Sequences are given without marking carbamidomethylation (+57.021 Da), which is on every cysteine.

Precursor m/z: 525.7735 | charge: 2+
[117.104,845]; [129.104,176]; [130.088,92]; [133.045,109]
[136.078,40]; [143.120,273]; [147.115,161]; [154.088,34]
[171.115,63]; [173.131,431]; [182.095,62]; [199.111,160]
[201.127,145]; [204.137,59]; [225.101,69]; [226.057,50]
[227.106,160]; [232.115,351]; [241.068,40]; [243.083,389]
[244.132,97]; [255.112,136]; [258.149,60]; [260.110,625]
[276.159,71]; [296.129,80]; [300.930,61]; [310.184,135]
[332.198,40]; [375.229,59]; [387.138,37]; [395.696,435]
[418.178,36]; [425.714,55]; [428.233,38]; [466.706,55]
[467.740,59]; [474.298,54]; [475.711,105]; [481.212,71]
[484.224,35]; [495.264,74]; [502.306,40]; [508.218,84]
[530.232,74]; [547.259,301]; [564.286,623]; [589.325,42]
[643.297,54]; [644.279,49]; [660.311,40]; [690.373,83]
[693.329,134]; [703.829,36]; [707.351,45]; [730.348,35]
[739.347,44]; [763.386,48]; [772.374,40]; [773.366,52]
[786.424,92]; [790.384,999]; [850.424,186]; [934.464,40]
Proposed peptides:
- SLSGGM[Oxidation]GIQGK (fairly high)
Calculated mass: 1049.5175 Da; Error: +14.2 ppm; Bond coverage: 6 of 10; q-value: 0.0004; Measured neutral mass: 1049.532 Da; Stretches of unproven order: S1-L2, G4-M6, G7-I8
Marked peaks: 147.12 -> y1, 204.14 -> y2, 332.20 -> y3, 502.31 -> y5, 763.39 -> y8, 850.42 -> y9, 425.71 -> y9(2+), 201.13 -> b2, 129.10 -> y1-18, 130.09 -> y1-17, 786.42 -> y9-64, 173.13 -> a2

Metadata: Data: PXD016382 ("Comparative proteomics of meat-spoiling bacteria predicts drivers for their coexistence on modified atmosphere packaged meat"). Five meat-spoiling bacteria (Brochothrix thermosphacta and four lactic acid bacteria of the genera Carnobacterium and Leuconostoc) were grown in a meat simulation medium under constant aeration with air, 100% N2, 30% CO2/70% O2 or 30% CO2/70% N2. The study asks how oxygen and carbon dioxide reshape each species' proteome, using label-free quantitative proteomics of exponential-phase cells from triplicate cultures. Sample conditions: material: bacterial cells; medium: meat simulation medium; time: exponential growth phase. The proteins had been digested by trypsin. Run on Q Exactive HF-X, fragmented with HCD.